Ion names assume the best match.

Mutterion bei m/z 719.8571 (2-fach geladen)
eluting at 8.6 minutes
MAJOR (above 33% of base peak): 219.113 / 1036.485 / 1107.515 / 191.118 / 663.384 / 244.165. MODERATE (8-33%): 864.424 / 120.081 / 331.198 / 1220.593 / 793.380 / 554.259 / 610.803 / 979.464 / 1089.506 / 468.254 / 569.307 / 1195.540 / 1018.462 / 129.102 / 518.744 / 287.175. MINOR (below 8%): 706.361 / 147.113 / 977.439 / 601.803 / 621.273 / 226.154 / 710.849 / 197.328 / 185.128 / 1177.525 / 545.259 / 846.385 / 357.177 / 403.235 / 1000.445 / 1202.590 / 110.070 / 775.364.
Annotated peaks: y1 at 147.113; y2 at 244.165; y3 at 331.198; y4 at 468.254; y5 at 569.307; y6 at 706.361; y7 at 793.380; y8 at 864.424; y9 at 979.464; y10 at 1036.485; y10^2+ at 518.744; y11 at 1107.515; y11^2+ at 554.259; y12 at 1220.593; y12^2+ at 610.803; b2 at 219.113; b4 at 403.235; b12 at 1195.540; y1-H2O at 129.102; y2-H2O at 226.154; y10-H2O at 1018.462; y11-H2O at 1089.506; y11-H2O^2+ at 545.259; y12-H2O at 1202.590; y12-H2O^2+ at 601.803; b12-H2O at 1177.525; a2 at 191.118; parent-H2O^2+ at 710.849; internal LA at 185.128; internal LAGD at 357.177; imm. H at 110.070; imm. F at 120.081
Top hit: AFLAGDASHTHSPK, probability 0.99
Theoretical neutral mass: 1437.7001 Da
Error: -0.3 ppm
Share of listed intensity explained: 87%
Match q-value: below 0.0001
Protein's organism: Sordaria macrospora
Observed mass: 1437.700 Da

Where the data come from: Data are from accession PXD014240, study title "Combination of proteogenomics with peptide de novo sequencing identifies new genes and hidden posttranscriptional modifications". This sample is of Sordaria macrospora origin. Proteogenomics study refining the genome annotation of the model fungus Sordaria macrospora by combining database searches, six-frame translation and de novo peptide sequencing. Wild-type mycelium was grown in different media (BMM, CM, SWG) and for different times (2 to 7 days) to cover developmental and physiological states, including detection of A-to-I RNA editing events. The sample: strain: R19027 (wild type); genotype: wild type; genome: PRJNA391581; material: mycelium; time: 7 days; medium: BMM liquid medium; method: trypsin digestion, pH 8. The protein sample was treated with trypsin for digestion.